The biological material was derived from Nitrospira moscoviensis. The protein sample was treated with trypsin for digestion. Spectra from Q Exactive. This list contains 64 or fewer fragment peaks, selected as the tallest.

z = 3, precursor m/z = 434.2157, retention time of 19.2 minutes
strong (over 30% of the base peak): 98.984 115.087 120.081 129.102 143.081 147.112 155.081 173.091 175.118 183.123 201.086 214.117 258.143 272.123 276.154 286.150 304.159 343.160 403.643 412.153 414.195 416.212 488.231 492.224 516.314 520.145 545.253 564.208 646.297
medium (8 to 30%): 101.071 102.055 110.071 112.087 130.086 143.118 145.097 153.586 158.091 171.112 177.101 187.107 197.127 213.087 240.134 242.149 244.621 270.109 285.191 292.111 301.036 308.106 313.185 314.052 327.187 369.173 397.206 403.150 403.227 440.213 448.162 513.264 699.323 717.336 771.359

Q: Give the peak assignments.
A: y1 +K = 147.112 | y2 +E = 276.154 | y4 +PD = 488.231 | y4²⁺ = 244.621 | y5 +G = 545.253 | y6 +T = 646.297 | y7 +A = 717.336 | b2 +AE = 201.086 | b3 +A = 272.123 | b4 +A = 343.160 | b5 +A = 414.195 | b6 +V = 513.264 | y1-H2O = 129.102 | y1-NH3 = 130.086 | y2-H2O = 258.143 | y7-H2O = 699.323 | a2 = 173.091 | internal AAA = 214.117 | internal AAV = 242.149 | internal GPD = 270.109 | internal AAAV = 313.185 | immonium E = 102.055

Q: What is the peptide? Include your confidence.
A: AEAAAVAATGPDEK (almost certain)

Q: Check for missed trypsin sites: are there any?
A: Missed sites: 0.

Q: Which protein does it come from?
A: YokE-like PH domain-containing protein (NITMOv2_0928, A0A0K2G9U2), residues 14 to 27.